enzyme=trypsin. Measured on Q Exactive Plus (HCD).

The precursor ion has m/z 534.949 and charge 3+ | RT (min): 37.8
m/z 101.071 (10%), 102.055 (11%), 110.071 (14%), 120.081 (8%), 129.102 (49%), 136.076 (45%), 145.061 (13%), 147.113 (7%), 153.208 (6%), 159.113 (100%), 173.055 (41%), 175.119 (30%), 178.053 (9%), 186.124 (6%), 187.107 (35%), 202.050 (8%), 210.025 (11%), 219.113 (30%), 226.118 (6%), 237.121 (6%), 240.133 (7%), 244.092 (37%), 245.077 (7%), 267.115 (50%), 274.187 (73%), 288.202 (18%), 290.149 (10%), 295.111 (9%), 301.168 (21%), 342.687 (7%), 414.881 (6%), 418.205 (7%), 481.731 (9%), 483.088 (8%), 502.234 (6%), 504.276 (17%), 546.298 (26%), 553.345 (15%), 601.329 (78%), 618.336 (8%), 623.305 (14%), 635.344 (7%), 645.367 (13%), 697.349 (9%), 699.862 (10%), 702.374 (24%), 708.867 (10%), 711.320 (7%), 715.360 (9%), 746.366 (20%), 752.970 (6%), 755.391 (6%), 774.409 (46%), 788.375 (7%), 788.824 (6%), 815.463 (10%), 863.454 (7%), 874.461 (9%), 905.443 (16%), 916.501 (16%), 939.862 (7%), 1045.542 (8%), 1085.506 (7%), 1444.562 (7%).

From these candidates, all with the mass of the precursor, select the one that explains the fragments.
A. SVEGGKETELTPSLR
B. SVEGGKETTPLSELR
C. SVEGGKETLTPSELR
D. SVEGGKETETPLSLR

C
Ion matches (b and y): 8 for A, 9 for B, 12 for C and 8 for D.

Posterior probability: 99%
Ion assignments:
102.055  E immonium
159.113  a2
175.119  y1
187.107  b2
244.092  int EGG
288.202  y2
301.168  y5^2
342.687  y6-H2O^2
504.276  y4
601.329  y5
635.344  y12-H2O^2
699.862  y13-H2O^2
702.374  y6
708.867  y13^2
788.375  b8
815.463  y7
916.501  y8
1045.542  y9